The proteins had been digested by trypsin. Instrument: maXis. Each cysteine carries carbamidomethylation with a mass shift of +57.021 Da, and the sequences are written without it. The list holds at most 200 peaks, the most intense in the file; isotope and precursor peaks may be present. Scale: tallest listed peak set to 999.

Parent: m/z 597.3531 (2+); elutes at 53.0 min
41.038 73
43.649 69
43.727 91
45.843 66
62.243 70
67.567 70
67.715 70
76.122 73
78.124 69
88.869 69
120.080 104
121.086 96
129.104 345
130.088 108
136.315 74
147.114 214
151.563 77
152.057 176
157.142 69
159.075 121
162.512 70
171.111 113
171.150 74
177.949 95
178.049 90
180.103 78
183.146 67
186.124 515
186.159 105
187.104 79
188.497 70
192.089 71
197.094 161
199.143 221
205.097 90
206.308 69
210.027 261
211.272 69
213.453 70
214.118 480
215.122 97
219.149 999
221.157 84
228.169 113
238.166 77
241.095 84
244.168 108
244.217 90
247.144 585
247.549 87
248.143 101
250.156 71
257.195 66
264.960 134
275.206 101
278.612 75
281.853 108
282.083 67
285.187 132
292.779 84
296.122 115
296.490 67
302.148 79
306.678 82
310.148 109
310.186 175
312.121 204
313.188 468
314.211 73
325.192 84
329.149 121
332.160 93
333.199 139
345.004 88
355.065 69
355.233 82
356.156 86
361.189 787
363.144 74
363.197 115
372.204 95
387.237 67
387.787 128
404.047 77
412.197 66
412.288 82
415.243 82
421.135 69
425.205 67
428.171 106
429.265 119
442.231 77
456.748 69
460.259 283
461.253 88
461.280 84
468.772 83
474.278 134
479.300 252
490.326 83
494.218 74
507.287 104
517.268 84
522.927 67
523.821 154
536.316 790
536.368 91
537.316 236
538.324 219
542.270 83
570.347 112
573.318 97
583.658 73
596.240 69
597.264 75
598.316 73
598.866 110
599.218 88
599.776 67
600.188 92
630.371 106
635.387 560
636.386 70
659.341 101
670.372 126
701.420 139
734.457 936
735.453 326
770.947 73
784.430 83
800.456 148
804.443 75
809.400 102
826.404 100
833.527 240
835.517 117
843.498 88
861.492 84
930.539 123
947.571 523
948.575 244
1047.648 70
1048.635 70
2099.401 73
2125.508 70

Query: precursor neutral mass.
1192.692 Da, found by subtracting 1.00728 from the m/z and multiplying the difference by 2.

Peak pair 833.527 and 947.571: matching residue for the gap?
Here the gap is 114.044, a match for asparagine (N) with its residue mass of 114.043.

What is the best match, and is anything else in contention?
1. FVNVVVGFGKK (confidence 99%)

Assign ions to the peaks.
* 147.114 = y1
* 275.206 = y2
* 479.300 = y4
* 536.316 = y5
* 635.387 = y6
* 734.457 = y7
* 833.527 = y8
* 947.571 = y9
* 523.821 = y10++
* 247.144 = b2
* 361.189 = b3
* 460.259 = b4
* 129.104 = y1-H2O
* 130.088 = y1-NH3
* 930.539 = y9-NH3
* 219.149 = a2
* 333.199 = a3
* 171.150 = int(VV-CO)
* 186.124 = int(GK)
* 199.143 = int(VV)
* 205.097 = int(GF)
* 214.118 = int(VN)
* 313.188 = int(VNV)
* 355.233 = int(VVVG)
* 120.080 = F immonium
* 215.122 = int(VN) iso1
* 537.316 = y5 iso1
* 636.386 = y6 iso1
* 948.575 = y9 iso1